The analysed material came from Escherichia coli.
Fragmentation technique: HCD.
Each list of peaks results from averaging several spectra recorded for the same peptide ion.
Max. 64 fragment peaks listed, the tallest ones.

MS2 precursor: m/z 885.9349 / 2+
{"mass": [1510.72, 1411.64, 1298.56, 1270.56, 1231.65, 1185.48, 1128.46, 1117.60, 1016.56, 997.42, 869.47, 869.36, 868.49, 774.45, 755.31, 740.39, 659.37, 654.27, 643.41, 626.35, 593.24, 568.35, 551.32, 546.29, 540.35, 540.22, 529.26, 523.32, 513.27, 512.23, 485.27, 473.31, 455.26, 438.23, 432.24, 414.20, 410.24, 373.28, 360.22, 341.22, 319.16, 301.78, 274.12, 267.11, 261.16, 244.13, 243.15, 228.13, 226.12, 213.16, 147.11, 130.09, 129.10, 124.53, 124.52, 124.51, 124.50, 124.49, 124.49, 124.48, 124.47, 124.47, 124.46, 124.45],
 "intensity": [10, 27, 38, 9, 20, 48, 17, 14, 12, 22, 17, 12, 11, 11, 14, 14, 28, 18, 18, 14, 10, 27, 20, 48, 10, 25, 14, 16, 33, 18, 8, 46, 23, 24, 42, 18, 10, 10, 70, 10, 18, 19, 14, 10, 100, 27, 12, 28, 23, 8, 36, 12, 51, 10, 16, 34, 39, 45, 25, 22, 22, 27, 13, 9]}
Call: IC(+57.02)EHNTNGAMGIIVNK, confident
Formula: C73H123N23O24S2
Calculated monoisotopic mass: 1769.8553 Da
Intensity explained: 49%
From protein: UPF0301 protein YqgE (yqgE, P0A8W5)
Residues: 26-41
Stretches of unproven order: I1-C2, E3-H4, G8-A9
Peak identities: 147.11 y1+; 261.16 y2+; 360.22 y3+; 473.31 y4+; 643.41 y6+; 774.45 y7+; 1016.56 y10+; 1117.60 y11+; 1231.65 y12+; 274.12 b2+; 540.22 b4+; 654.27 b5+; 755.31 b6+; 869.36 b7+; 997.42 b9+; 1128.46 b10+; 1185.48 b11+; 593.24 b11++; 1298.56 b12+; 1411.64 b13+; 1510.72 b14+; 129.10 y1-H2O+; 130.09 y1-NH3+; 243.15 y2-H2O+; 244.13 y2-NH3+; 512.23 a4+; 1270.56 a12+; 213.16 internal-IV; 267.11 internal-EH